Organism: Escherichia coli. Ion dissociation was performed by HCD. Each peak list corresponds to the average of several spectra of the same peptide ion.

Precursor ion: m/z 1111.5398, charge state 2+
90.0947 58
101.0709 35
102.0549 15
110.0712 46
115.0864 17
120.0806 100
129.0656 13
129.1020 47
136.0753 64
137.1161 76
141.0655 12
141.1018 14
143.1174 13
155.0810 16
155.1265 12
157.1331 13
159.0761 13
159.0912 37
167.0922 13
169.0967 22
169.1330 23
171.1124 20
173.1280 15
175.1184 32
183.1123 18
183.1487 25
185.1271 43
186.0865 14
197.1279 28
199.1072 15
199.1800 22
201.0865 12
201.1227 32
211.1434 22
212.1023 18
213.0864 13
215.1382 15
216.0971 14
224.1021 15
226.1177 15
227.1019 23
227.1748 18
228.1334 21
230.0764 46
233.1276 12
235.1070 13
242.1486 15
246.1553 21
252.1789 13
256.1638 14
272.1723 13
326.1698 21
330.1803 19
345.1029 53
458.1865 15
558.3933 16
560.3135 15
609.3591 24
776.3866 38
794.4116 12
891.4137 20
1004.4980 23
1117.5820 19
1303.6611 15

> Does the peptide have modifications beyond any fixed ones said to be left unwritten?
No, nothing to report.

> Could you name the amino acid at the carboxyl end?
R = arginine.

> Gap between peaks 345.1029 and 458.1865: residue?
A residue mass of 113.0841, that of leucine or isoleucine (L/I), matches the observed gap of 113.0836.

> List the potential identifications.
NDDLLNSFWLLDSEKGEAR (secure)

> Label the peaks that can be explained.
102.0549 [imm E], 120.0806 [imm F], 159.0912 [imm W], 175.1184 [y(1)], 230.0764 [b(2)], 246.1553 [y(2)], 345.1029 [b(3)], 458.1865 [b(4)], 560.3135 [y(5)], 776.3866 [y(7)], 891.4137 [y(8)], 1004.4980 [y(9)], 1117.5820 [y(10)], 1303.6611 [y(11)]

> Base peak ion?
It is imm F at m/z 120.0806: the immonium ion of phenylalanine.

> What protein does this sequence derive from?
Autonomous glycyl radical cofactor (grcA, P68066), residues 12 to 30.

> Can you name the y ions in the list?
y1, y2, y5, y7, y8, y9, y10 and y11.